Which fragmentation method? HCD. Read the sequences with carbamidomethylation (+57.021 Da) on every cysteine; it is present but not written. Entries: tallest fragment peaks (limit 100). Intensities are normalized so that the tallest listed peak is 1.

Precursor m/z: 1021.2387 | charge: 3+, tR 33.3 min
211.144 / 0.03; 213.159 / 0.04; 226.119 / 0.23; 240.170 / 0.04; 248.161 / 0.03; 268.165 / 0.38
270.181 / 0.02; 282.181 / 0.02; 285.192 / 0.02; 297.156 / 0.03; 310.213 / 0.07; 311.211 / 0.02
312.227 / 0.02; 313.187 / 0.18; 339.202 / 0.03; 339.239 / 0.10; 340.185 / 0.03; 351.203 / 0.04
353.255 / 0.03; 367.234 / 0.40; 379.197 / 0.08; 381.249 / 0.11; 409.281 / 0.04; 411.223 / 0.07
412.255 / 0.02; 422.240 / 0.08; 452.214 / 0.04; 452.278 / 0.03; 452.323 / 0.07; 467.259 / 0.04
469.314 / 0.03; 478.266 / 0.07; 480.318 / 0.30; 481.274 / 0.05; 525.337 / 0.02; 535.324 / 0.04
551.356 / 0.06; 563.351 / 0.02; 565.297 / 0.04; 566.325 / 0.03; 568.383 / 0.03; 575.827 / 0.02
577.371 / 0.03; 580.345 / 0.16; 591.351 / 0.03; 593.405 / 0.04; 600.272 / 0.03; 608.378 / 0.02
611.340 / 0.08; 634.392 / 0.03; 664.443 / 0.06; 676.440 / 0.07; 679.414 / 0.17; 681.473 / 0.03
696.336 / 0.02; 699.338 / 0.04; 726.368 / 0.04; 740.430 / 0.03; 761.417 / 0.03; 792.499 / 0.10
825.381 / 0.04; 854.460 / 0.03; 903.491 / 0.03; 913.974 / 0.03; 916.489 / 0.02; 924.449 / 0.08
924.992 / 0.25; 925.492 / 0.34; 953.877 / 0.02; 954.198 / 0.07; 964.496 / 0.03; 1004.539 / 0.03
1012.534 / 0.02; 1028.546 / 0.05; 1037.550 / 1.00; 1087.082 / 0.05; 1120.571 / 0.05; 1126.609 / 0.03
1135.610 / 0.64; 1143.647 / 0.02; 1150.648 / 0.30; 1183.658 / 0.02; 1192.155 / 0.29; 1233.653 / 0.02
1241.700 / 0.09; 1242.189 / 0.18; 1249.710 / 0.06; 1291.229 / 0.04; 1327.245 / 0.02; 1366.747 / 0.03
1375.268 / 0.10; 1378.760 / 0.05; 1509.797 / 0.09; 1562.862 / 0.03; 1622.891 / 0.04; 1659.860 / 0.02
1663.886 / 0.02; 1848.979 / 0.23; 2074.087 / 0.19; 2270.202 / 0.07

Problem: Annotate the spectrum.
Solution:
248.161: y2
411.223: y3
611.340: y5
726.368: y6
854.460: y7
925.492: y8
1150.648: y10
575.827: y10²⁺
1249.710: y11
1378.760: y12
1509.797: y13
1622.891: y14
1848.979: y16
924.992: y16²⁺
2074.087: y18
1037.550: y18²⁺
1087.082: y19²⁺
2270.202: y20
1135.610: y20²⁺
1192.155: y21²⁺
1291.229: y23²⁺
1375.268: y25²⁺
313.187: b3
481.274: b5
580.345: b6
679.414: b7
792.499: b8
1028.546: y18-H2O²⁺
1126.609: y20-H2O²⁺
1366.747: y25-NH3²⁺
285.192: a3
211.144: internal LP
213.159: internal VL
226.119: internal QP
268.165: internal PAV
270.181: internal AVV
297.156: internal AQP
310.213: internal VLP
312.227: internal VVL
340.185: internal PEI
367.234: internal PAVV
409.281: internal VVLP
422.240: internal PVPQ
452.214: internal PQPE
480.318: internal PAVVL
565.297: internal PQPEI
577.371: internal PAVVLP
600.272: internal PEIME
696.336: internal PQPEIM
699.338: internal PEIMEV

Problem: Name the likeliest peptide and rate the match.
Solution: LAQPAVVLPVPQPEIMEVPKAKDTVYTK
ID confidence: near certain

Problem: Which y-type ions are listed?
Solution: y2, y3, y5, y6, y7, y8, y10, y11, y12, y13, y14, y16, y18, y19, y20, y21, y23 and y25.

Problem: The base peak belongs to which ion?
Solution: The peak at m/z 1037.550 belongs to y18²⁺, i.e. the last 18 residues (PQPEIMEVPKAKDTVYTK), charge 2+.

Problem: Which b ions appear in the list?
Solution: b3, b5, b6, b7 and b8.

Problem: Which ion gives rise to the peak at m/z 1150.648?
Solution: m/z 1150.648: y10, the last 10 residues (PKAKDTVYTK), charge 1+.